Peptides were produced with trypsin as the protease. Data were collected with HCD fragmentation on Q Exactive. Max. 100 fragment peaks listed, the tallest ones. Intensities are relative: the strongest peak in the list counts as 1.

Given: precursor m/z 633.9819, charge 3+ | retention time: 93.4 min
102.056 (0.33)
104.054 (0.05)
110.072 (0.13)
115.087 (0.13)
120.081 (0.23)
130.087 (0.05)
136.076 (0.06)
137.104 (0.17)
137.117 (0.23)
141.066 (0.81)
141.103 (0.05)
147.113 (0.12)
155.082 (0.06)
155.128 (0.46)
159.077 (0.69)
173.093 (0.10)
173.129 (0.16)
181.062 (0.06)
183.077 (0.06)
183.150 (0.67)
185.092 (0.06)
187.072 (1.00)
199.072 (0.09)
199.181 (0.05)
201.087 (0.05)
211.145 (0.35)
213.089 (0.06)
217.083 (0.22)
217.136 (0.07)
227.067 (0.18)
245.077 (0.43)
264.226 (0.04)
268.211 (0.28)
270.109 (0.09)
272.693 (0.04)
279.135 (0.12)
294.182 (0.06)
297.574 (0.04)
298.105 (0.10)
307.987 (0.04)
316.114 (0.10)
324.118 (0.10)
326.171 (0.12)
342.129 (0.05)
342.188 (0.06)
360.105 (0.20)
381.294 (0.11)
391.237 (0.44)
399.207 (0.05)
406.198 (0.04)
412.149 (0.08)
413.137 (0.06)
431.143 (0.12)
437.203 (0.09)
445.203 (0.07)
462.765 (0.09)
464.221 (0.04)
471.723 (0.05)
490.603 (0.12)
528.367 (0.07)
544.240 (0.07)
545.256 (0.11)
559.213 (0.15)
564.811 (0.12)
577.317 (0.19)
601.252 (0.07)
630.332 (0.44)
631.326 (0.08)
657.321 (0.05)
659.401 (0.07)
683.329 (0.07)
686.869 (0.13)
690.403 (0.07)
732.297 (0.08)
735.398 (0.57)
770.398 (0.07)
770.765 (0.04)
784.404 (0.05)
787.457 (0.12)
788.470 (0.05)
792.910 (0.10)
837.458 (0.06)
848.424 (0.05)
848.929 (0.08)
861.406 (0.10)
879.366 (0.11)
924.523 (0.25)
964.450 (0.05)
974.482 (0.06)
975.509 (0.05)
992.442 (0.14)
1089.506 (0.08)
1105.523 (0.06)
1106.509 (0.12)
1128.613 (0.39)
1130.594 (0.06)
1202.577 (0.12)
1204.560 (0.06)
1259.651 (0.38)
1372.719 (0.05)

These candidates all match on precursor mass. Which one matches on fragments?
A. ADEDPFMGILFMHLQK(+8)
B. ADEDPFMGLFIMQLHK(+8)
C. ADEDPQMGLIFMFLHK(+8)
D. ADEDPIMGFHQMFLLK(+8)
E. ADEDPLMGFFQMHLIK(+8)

Option D.

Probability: 0.99
Ion assignments: 102.056: immonium E, 104.054: immonium M, 110.072: immonium H, 120.081: immonium F, 137.117: y1-H2O, 155.128: y1, 159.077: a2, 183.150: internal PI-CO, 185.092: internal DP-CO, 187.072: b2, 211.145: internal PI, 213.089: internal DP, 217.083: internal DE-CO, 227.067: internal DE-H2O, 245.077: internal DE, 268.211: y2, 298.105: b3-H2O, 316.114: b3, 324.118: internal EDP-H2O, 326.171: internal DPI, 342.129: internal EDP, 342.188: internal PIM, 360.105: internal DED, 381.294: y3, 399.207: internal PIMG, 413.137: b4-H2O, 431.143: b4, 462.765: y7²⁺, 528.367: y4, 564.811: y9²⁺, 630.332: y10²⁺, 659.401: y5, 686.869: y11²⁺, 735.398: y12²⁺, 784.404: y13-NH3²⁺, 787.457: y6, 792.910: y13²⁺, 848.424: y14-H2O²⁺, 848.929: y14-NH3²⁺, 924.523: y7, 1128.613: y9, 1259.651: y10, 1372.719: y11